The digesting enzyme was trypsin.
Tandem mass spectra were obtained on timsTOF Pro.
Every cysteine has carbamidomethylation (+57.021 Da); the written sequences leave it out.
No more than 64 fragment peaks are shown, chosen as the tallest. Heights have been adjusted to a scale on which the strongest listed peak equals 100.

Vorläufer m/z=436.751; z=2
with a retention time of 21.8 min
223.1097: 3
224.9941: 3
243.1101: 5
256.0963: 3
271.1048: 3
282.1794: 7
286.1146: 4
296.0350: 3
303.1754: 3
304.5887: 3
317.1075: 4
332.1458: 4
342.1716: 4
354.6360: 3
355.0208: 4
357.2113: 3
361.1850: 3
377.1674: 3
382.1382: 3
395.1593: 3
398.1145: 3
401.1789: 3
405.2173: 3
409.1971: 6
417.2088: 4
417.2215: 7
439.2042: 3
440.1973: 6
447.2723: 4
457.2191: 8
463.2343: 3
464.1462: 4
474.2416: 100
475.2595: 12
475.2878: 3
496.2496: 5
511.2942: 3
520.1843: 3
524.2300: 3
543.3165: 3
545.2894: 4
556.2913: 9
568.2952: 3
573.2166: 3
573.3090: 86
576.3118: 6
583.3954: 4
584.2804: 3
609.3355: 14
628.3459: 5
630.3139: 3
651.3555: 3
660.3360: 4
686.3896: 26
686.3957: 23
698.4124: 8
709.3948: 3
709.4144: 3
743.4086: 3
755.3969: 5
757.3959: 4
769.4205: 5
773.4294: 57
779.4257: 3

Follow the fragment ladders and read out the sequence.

Precursor (2+) at m/z 436.751: neutral mass 871.487 Da.

For the y series, read from the C-terminus and start from water plus a proton (19.018):
y(n) 303.1754: +284.1576 = a gap that fits Q + R (order open)
y(n) 417.2215: +114.0461 = N
y(n) 474.2416: +57.0201 = G
y(n) 573.3090: +99.0674 = V
y(n) 686.3957: +113.0867 = L/I
y(n) 773.4294: +87.0337 = S
Last y ion to whole peptide (MH+): 99.07 = V

Combined: VSLVGN<284.1576>. These steps give only the mass of each gap. L = Leu or Ile.

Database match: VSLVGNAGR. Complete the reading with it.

The gap of 284.1576 is AGR, calculated 284.160.
Peptide mass: 871.488 Da (calculated).

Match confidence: 0.99
Ions assigned: {"303.1754": "y3 +AGR", "417.2215": "y4 +N", "474.2416": "y5 +G", "573.3090": "y6 +V", "686.3957": "y7 +L", "773.4294": "y8 +S", "457.2191": "y5-NH3", "556.2913": "y6-NH3", "282.1794": "b3-H2O", "243.1101": "internal GNA", "357.2113": "internal SLVG"}